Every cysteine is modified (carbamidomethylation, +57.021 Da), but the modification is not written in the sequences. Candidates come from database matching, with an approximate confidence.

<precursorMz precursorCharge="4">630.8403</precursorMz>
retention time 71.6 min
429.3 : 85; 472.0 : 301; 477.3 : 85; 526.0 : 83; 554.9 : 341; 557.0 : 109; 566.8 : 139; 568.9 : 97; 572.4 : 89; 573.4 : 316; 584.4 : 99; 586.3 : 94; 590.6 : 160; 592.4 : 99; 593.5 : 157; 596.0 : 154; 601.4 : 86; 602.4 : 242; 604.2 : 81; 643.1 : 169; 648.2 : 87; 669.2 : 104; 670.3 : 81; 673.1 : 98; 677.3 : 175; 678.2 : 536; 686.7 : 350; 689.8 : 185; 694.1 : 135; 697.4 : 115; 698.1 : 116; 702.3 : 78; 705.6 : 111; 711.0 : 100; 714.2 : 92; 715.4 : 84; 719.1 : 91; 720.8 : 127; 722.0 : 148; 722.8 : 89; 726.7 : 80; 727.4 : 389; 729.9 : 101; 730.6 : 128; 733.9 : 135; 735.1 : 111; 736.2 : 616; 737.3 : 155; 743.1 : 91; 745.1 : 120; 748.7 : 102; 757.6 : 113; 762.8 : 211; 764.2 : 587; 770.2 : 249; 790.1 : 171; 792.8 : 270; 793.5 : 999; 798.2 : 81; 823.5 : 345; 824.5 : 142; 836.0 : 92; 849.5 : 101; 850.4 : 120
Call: DTKRRGIDVSGVSVNLSQMMKAK, high
PTMs: none | Chemical formula: C104H186N34O34S2 | Calculated mass: 2519.3312 Da | Backbone bonds with an ion: 6 of 22 | Species: Schizosaccharomyces pombe | Order not shown by the fragments: D1-D8, V9-G11, V14-L16, S17-M19, M20-K23
Peak assignments:
mz,ion
472.0,b8^2
477.3,y4
593.5,b11^2
643.1,b12^2
686.7,b13^2
736.2,y6 or b14^2
790.1,y15^2
823.5,y7
824.5,y7 isotope
849.5,b16^2

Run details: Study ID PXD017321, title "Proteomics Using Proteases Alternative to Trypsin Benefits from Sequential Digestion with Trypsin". This sample is of Schizosaccharomyces pombe OY26 origin. The study compares proteases alternative to trypsin (elastase, AspN, GluC, chymotrypsin, proteinase K), alone or in sequential digestion with trypsin, for protein identification and sequence coverage in fission yeast whole cell lysates. The runs deposited here are replicate digests of one lysate with AspN or GluC. Sample conditions: strain: oy26; material: whole cell lysate; extract: in-gel digest with AspN. enzyme=Asp-N. Instrument and fragmentation method: LTQ Orbitrap Elite, CID. MS2 resolution: low (0.5 m/z tolerance).